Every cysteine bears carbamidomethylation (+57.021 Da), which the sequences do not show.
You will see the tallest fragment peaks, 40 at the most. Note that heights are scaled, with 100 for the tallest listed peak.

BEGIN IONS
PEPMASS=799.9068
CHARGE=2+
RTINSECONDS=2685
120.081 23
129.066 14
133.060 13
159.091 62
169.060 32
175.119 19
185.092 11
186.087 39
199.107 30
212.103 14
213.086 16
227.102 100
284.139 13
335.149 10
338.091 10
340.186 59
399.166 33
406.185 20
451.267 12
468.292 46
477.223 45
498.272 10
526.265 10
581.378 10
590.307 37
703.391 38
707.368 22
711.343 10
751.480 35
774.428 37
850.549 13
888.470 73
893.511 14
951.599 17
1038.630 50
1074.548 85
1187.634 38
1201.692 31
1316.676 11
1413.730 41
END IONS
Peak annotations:
y1 +R 175.119
y2 +C 335.149
y3 +A 406.185
y4 +A 477.223
y5 +L 590.307
y6 +L 703.391
y7 +A 774.428
y8 +N 888.470
y9 +W 1074.548
y10 +L 1187.634
y11 +E 1316.676
y12 +P 1413.730
y12^2+ 707.368
b2 +GQ 186.087
b6 711.343
b2-NH3 169.060
PE-CO internal 199.107
PE internal 227.102
PEL internal 340.186
PELW internal 526.265
imm(W) 159.091
Rank 1: GQPELWNALLAACR
Match confidence: 99%
Alternatives: none found
Modifications: only the fixed ones
Precursor mass error: -2.8 ppm
Bonds covered: 12 of 13
Species: Homo sapiens
Order not fixed by the main ion series: G1-Q2

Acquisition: Biological source: Homo sapiens. The sample: run type: fraction series; strain: HCCLM3; material: cells; health: hepatocellular carcinoma; method: Q Exactive, data-dependent LC-MS/MS. Tandem mass spectra were obtained by HCD.